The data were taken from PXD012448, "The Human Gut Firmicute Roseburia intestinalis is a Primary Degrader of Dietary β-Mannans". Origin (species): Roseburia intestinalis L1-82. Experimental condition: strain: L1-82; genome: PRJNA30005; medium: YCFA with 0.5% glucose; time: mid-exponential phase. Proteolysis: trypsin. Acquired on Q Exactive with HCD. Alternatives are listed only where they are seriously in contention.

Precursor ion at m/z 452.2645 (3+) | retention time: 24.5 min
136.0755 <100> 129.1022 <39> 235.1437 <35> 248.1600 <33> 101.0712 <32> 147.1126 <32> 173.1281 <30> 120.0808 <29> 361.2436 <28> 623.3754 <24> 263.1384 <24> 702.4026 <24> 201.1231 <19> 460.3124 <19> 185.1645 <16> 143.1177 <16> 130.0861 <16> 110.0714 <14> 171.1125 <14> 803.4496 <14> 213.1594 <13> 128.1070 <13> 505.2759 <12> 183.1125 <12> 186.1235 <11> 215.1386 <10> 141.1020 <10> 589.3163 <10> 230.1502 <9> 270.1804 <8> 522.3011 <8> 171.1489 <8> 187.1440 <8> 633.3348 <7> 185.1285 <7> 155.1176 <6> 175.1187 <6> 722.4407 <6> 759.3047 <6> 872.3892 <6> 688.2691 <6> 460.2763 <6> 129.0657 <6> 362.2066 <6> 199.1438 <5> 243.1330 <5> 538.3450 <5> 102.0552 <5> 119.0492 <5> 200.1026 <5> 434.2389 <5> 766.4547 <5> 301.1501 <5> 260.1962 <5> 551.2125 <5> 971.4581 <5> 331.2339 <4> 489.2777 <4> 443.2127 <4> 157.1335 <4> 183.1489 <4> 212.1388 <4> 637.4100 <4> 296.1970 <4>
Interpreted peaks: 147.1126 = y1, 248.1600 = y2, 361.2436 = y3, 460.3124 = y4, 623.3754 = y5, 722.4407 = y6, 186.1235 = b1, 434.2389 = b3, 505.2759 = b4, 633.3348 = b5, 129.1022 = y1-H2O, 130.0861 = y1-NH3, 230.1502 = y2-H2O, 301.1501 = internal TAQ, 362.2066 = internal VYV, 101.0712 = imm(Q), 120.0808 = imm(F), 136.0755 = imm(Y)
Best hit: [Carbamidomethyl]-KFTAQVYVLTK (0.60); alternatively K[Carbamidomethyl]FTAQVYVLTK (0.30)
These differ only in where the modification sits.
Protein match: Elongation factor Tu (tuf, C7GG86)
Residues: 305-315
Precursor neutral mass: 1353.772 Da